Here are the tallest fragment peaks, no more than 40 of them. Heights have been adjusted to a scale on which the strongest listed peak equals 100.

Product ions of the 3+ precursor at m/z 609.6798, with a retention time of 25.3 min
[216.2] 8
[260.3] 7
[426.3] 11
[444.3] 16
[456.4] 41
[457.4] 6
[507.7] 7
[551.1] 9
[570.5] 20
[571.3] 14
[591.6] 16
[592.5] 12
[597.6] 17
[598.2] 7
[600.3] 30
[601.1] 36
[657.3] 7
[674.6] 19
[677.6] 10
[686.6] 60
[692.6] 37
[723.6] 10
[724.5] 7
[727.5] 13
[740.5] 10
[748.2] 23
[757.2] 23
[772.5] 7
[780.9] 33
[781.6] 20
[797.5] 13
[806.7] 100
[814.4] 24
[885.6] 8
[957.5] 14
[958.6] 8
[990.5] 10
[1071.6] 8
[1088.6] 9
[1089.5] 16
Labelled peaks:
mz,ion
216.2,b2
260.3,y2
426.3,b4-H2O
444.3,b4
456.4,y4
457.4,y4 isotope
507.7,b10^2
551.1,b11^2
570.5,b12-H2O^2
677.6,b14-H2O^2
686.6,b14^2
692.6,y14^2
727.5,y7
740.5,b7
757.2,y15^2
797.5,y8-NH3 or y16-H2O^2
806.7,y16^2
814.4,y8
885.6,y9
Sequence: SKVEPAKTTASGVDPVIK, probability 0.99
Modified residues: none | Calculated monoisotopic mass: 1826.0149 Da | Mass error: +1.4 ppm | Intensity explained: 57% | Cleavages seen: 9 of 17 | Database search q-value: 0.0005 | Neutral mass: 1826.018 Da

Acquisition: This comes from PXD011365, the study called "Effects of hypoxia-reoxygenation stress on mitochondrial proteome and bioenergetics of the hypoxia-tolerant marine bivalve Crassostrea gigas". The origin of the sample is Magallana gigas. The digesting enzyme was trypsin. Fragmentation = CID. Fragment m/z values are accurate only to about 0.5.